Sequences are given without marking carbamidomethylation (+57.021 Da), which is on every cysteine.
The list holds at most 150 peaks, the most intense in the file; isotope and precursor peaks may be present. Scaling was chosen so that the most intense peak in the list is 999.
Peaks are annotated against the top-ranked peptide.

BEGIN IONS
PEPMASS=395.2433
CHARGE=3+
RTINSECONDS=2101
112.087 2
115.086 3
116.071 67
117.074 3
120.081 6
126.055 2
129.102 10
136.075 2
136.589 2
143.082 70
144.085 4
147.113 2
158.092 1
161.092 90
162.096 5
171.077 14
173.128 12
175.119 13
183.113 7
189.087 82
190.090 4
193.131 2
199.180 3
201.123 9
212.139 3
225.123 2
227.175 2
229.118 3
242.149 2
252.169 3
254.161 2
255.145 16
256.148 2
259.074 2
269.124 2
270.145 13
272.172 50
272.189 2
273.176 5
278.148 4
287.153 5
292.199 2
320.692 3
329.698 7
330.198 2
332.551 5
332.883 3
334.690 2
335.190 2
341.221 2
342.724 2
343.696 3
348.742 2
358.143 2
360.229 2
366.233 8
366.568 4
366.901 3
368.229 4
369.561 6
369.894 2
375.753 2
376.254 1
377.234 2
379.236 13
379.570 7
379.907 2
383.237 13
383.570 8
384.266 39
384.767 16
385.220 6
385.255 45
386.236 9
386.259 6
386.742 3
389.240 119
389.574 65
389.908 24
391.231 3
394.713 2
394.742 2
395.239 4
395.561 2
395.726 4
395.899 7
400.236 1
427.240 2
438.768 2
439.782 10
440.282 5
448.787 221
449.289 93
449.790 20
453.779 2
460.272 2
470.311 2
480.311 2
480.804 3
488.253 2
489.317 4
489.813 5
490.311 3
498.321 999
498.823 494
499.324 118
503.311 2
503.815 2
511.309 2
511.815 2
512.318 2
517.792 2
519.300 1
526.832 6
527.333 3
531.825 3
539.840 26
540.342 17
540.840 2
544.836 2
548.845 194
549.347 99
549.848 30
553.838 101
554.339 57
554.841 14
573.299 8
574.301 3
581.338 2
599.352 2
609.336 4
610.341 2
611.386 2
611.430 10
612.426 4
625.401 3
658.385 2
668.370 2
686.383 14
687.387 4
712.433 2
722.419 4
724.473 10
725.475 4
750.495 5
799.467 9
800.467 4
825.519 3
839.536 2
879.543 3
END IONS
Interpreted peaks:
- y_1+, 175.12
- y_2+, 272.17
- y_2++, 136.59
- y_3+, 385.26
- y_3++, 193.13
- y_5+, 611.43
- y_6++, 384.27
- y_7++, 448.79
- y_8++, 498.32
- y_8+++, 332.55
- y_9++, 548.85
- y_9+++, 366.23
- b_2+, 189.09
- b_5+, 573.30
- b_5++, 287.15
- b_6+, 686.38
- b_6++, 343.70
- b_7+, 799.47
- b_7++, 400.24
- y_1-NH3+, 158.09
- y_2-H2O+, 254.16
- y_2-NH3+, 255.15
- y_3-NH3+, 368.23
- y_6-NH3+, 750.50
- y_6-NH3++, 375.75
- y_7-NH3+, 879.54
- y_7-H2O++, 439.78
- y_8-H2O++, 489.32
- y_8-NH3++, 489.81
- y_9-H2O++, 539.84
- b_2-H2O+, 171.08
- b_3-H2O+, 270.15
- b_5-H2O++, 278.15
- b_6-H2O+, 668.37
- b_6-H2O++, 334.69
- b_7-H2O++, 391.23
- a_2+, 161.09
- a_6+, 658.39
- parent-H2O+++, 389.24
- TV-CO internal, 173.13
- TV-H2O internal, 183.11
- LL-CO internal, 199.18
- TV internal, 201.12
- LL internal, 227.18
- VE internal, 229.12
- VER internal, 385.22
- ERLL internal, 512.32
- Imm-R-NH3, 112.09
- a_2+ isotope, 162.10
- b_2+ isotope, 190.09
- y_2-NH3+ isotope, 256.15
- y_2+ isotope, 273.18
- y_8+++ isotope, 332.88
- y_9+++ isotope, 366.57
- y_9+++ 2nd isotope, 366.90
- y_6-NH3++ isotope, 376.25
- y_6++ isotope, 384.77
- y_3+ isotope, 386.26
- parent-H2O+++ isotope, 389.57
- parent-H2O+++ 2nd isotope, 389.91
- y_7-H2O++ isotope, 440.28
- y_7++ isotope, 449.29
- y_7++ 2nd isotope, 449.79
- y_8-NH3++ isotope, 490.31
- y_8++ isotope, 498.82
- y_8++ 2nd isotope, 499.32
- y_9-H2O++ isotope, 540.34
- y_9-H2O++ 2nd isotope, 540.84
- y_9++ isotope, 549.35
- y_9++ 2nd isotope, 549.85
- b_5+ isotope, 574.30
- b_6+ isotope, 687.39
- b_7+ isotope, 800.47
Match: STVERLLLPR [confident, 99%]
Mods: none
Formula: C52H94N16O15
Monoisotopic mass: 1182.7085 Da
Share of listed intensity explained: 85%
Residues the ladder does not order: none

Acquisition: Sample conditions: run type: standard. Fragment ions were generated by HCD. Source: synthetic peptides.